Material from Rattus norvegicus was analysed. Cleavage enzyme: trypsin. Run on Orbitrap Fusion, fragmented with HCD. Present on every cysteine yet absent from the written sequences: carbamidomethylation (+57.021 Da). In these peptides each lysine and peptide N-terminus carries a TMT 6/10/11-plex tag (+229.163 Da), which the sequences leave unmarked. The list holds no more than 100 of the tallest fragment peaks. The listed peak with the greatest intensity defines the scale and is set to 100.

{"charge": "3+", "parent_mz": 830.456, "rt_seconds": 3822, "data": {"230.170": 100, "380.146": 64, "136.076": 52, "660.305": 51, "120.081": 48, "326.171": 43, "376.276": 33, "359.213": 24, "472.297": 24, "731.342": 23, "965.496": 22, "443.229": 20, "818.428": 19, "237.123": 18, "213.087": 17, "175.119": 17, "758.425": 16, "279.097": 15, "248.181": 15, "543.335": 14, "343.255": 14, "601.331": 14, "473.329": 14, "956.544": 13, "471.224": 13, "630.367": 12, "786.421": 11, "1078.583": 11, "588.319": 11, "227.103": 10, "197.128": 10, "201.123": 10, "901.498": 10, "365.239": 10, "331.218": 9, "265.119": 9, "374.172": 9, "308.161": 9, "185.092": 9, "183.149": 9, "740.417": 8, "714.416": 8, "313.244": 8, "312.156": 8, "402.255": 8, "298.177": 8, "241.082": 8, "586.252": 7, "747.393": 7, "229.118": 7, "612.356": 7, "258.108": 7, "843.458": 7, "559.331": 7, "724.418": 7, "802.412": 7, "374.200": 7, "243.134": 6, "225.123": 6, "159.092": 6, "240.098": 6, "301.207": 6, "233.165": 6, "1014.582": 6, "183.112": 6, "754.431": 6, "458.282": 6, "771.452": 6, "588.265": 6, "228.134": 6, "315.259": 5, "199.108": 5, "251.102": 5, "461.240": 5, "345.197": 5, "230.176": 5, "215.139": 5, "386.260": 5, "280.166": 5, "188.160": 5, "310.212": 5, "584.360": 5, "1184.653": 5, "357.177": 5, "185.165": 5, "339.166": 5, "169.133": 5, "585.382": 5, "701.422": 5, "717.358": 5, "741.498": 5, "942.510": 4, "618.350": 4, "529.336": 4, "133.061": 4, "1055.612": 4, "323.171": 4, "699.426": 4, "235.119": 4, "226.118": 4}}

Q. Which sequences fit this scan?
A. IM(ox)QEAFLVQEVIELPVTER (prob. 0.99)

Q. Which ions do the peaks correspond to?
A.
- 120.081: immonium F
- 175.119: y1
- 230.170: whole tag
- 315.259: a1
- 343.255: b1
- 601.331: y5
- 618.350: b3
- 714.416: y6
- 747.393: b4
- 754.431: b5-CH4SO
- 818.428: b5
- 843.458: y7
- 901.498: b6-CH4SO
- 956.544: y8
- 965.496: b6
- 1014.582: b7-CH4SO
- 1055.612: y9
- 1078.583: b7
- 1184.653: y10

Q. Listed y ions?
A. y1, y5, y6, y7, y8, y9 and y10.

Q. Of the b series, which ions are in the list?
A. b1, b3, b4, b5, b6 and b7.

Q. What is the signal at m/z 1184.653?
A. m/z 1184.653: y10, the last 10 residues (EVIELPVTER), charge 1+.